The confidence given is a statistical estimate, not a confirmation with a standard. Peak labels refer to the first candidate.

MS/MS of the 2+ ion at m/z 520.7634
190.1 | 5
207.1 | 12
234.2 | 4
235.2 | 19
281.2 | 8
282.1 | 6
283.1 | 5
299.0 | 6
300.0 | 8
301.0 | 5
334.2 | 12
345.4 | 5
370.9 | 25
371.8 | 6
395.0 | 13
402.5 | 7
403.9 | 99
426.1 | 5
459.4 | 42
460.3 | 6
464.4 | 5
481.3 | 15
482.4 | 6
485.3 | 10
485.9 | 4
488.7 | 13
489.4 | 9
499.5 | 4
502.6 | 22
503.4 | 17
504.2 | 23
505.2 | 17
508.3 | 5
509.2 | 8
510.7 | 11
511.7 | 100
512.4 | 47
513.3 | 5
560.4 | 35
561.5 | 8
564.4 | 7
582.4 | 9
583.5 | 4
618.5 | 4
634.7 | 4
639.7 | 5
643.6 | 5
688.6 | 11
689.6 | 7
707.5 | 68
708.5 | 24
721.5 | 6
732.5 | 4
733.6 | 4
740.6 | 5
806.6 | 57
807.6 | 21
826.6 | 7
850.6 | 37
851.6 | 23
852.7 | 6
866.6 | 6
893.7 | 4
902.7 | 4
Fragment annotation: 345.4 [y(3) +GLR], 402.5 [y(4) +G], 459.4 [y(5) +G], 560.4 [y(6) +T], 707.5 [y(7) +M(+15.99)], 806.6 [y(8) +V], 403.9 [y(8)++], 485.3 [y(9)++ +Y], 235.2 [b(2) +AY], 334.2 [b(3) +V], 481.3 [b(4) +M(+15.99)], 582.4 [b(5) +T], 866.6 [b(9)], 395.0 [y(8)-H2O++], 564.4 [b(5)-H2O], 207.1 [a(2)], 511.7 [parent-H2O++], 460.3 [y(5) isotope], 482.4 [b(4) isotope], 561.5 [y(6) isotope], 583.5 [b(5) isotope], 708.5 [y(7) isotope], 807.6 [y(8) isotope]
Rank 1: AYVM(+15.99)TGGGLR
ID confidence: very high
Modified residues: oxidation on M4
Mass error: +0.2 ppm
Order taken from the database: G8-L9

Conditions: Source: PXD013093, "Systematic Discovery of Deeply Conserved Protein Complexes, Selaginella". Sampled organism(s): Selaginella moellendorffii. Conditions of this sample: run type: fraction series; material: green tissue; extract: native protein extract, size exclusion chromatography; fraction: SEC fraction 04. Peptides were generated by digestion with trypsin. Mass spectrometer: Orbitrap Fusion Lumos. Fragment m/z values are accurate only to about 0.5.